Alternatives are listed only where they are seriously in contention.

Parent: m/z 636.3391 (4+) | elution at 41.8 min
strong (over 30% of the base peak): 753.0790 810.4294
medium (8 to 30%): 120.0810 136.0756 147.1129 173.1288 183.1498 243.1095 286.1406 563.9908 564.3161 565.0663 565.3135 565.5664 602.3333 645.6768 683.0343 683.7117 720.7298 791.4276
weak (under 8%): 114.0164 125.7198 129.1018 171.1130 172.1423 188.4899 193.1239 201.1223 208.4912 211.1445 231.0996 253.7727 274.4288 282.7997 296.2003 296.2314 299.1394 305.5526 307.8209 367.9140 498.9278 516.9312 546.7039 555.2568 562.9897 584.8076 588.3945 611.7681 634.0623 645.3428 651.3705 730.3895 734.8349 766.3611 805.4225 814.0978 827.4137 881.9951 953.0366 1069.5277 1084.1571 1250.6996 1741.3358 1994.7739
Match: IGDPLLEDTRMGPLINRPHLER (probable)
Elemental formula: C110H184N34O33S | Mass error: -8.4 ppm | Share of listed intensity explained: 55% | Bonds covered: 9 of 21 | Organism: Homo sapiens | Neutral mass: 2541.327 Da | Order not fixed by the main ion series: T9-M11, G12-R22
Fragment assignments: 753.0790 is y19^3+; 810.4294 is y21^3+; 720.7298 is y18^3+; 565.3135 is y19^4+ isotope; 683.0343 is y17^3+; 791.4276 is y20^3+; 565.5664 is y19^4+ 2nd isotope; 286.1406 is b3; 565.0663 is y19^4+; 183.1498 is internal PL-28; 563.9908 is y14^3+; 602.3333 is y15^3+; 171.1130 is b2; 211.1445 is internal PL; 645.3428 is y16^3+; 651.3705 is y11^2+

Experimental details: Source species: Homo sapiens. Proteins were proteolysed with trypsin. The method of fragmentation was HCD.